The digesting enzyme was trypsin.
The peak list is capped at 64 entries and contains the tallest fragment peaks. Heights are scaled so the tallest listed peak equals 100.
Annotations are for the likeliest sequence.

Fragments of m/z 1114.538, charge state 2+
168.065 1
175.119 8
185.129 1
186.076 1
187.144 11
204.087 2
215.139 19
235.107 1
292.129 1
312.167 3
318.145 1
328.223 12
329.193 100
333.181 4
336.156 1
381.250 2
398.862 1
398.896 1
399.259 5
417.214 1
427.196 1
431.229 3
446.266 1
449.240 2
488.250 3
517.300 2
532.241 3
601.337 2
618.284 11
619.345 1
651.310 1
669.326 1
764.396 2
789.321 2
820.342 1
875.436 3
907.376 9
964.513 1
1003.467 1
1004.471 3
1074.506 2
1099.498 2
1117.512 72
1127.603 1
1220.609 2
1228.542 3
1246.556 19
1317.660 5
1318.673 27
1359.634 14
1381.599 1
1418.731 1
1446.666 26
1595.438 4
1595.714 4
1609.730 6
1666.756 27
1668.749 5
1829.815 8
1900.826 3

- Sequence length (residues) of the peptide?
  Number of residues: 21.

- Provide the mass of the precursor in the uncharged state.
  2227.061 Da, the result of (m/z minus 1.00728) times 2.

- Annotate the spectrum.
  y1 (175.119), y3 (329.193), y6 (618.284), y8 (820.342), y9 (907.376), y11 (1117.512), y12 (1246.556), y13 (1359.634), y14 (1446.666), y15 (1609.730), y16 (1666.756), y17 (1829.815), b2 (215.139), b3 (328.223), b4 (399.259), b6 (619.345), y3-NH3 (312.167), y4-NH3 (427.196), y11-H2O (1099.498), y12-H2O (1228.542), b4-H2O (381.250), b6-H2O (601.337), b7-H2O (764.396), b9-H2O (964.513), a2 (187.144), IA internal (185.129), AY internal (235.107), AYG internal (292.129)

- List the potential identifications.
  TLIAYGYSLEPISSDSSDPGR (99%)